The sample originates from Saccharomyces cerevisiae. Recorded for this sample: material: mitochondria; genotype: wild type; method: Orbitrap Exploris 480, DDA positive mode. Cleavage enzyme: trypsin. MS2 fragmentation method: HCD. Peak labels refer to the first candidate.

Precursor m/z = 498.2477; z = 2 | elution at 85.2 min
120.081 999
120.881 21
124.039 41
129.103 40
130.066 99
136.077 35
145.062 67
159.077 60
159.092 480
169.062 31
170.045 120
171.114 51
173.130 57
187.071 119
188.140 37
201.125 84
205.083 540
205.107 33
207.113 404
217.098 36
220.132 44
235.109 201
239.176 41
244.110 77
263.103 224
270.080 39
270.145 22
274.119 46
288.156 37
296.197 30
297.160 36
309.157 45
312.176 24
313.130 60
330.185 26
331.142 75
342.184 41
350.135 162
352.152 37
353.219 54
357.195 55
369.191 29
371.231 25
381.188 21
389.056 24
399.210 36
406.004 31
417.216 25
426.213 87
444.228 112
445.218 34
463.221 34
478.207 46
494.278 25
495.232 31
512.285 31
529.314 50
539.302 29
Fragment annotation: {"120.081": "immonium F", "205.083": "y2", "159.092": "immonium W", "207.113": "internal SF-CO", "263.103": "internal FD", "235.109": "internal SF", "350.135": "internal SFD", "187.071": "y2-H2O", "444.228": "b4", "426.213": "b4-H2O", "201.125": "internal SL", "244.110": "internal GW", "331.142": "internal GWS", "313.130": "internal GWS-H2O", "173.130": "internal SL-CO", "357.195": "b3", "171.114": "b2", "274.119": "internal WS", "352.152": "y3", "288.156": "internal SLS", "217.098": "internal SF-H2O", "463.221": "internal LSFD", "539.302": "b5-H2O", "270.145": "internal SLS-H2O"}
Top candidate: LGWSLSFDA
Certainty: confident, 99%
Chemical formula: C47H66N10O14; Mass error: +4.9 ppm; Explained intensity: 75%; Taxon: Saccharomyces cerevisiae; Precursor neutral mass: 994.481 Da; Stretches of unproven order: L1-G2, L5-S6, D8-A9